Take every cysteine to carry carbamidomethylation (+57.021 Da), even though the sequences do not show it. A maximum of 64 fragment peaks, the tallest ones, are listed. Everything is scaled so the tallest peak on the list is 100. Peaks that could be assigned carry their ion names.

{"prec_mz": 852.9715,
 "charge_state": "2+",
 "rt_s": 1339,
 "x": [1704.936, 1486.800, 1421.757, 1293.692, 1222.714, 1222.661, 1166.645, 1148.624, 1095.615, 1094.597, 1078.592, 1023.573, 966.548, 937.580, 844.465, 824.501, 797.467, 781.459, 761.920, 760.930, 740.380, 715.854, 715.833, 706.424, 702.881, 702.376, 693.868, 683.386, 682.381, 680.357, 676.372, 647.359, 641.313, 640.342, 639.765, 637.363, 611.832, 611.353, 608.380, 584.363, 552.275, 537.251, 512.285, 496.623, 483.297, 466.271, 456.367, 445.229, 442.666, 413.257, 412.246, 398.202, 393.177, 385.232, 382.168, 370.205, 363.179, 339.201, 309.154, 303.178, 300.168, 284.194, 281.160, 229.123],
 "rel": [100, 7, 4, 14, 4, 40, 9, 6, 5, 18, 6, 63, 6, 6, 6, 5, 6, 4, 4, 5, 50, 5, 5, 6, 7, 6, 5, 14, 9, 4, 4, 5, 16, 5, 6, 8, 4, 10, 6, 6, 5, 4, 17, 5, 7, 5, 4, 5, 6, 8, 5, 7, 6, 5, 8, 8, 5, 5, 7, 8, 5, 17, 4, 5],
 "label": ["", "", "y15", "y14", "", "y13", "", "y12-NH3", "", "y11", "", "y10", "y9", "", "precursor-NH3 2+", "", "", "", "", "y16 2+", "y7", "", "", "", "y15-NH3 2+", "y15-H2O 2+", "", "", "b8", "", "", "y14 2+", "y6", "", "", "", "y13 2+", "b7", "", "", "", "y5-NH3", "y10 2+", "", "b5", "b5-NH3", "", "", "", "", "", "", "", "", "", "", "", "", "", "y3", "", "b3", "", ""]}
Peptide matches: {"IAVQAGAAGIIVSNHGAR": "50%", "LAVQAGAAGIIVSNHGAR": "50%"}
Observed mass: 1703.928 Da

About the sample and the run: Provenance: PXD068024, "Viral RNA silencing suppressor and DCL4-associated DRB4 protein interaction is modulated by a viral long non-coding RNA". Organism(s): Nicotiana benthamiana. Agroinfiltrated leaves; biotin 200 µM for 6 h; RIPA lysis, desalting, streptavidin bead enrichment, on-bead trypsin digestion; nanoElute 2 with timsTOF Pro 2, DDA. Anti-Flag immunoprecipitation runs on Q Exactive Plus. Digestion of the proteins employed trypsin.